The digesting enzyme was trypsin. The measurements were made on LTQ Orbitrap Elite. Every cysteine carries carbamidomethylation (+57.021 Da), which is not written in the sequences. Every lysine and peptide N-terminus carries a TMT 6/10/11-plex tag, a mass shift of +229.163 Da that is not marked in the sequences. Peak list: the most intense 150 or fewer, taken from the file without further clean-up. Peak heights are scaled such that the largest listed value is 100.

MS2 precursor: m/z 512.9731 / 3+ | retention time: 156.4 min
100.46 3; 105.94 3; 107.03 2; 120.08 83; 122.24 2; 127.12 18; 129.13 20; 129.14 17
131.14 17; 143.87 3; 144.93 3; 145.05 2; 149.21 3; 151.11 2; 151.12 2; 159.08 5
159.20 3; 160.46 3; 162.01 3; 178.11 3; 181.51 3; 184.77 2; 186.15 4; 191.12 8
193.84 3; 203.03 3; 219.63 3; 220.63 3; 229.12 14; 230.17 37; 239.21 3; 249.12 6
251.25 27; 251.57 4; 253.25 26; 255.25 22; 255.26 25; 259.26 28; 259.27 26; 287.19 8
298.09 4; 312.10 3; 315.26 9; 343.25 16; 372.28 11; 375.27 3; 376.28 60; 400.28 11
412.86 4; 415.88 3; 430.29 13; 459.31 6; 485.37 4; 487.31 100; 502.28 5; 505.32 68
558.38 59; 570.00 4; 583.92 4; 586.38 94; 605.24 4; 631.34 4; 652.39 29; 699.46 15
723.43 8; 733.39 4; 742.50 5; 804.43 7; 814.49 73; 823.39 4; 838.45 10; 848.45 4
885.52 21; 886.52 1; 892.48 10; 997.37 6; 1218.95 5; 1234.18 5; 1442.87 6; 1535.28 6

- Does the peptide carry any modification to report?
  No.

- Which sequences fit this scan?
  1. LSGVLDAFEK	0.99

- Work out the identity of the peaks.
  120.08 immonium F, 127.12 reporter, 129.13 reporter, 129.14 reporter, 131.14 reporter, 229.12 internal LD, 230.17 whole tag, 315.26 a1, 343.25 b1, 376.28 y1, 430.29 b2, 459.31 a3, 487.31 b3, 505.32 y2, 558.38 a4, 586.38 b4, 652.39 y3, 699.46 b5, 723.43 y4, 814.49 b6, 838.45 y5, 885.52 b7, 886.52 b7 iso1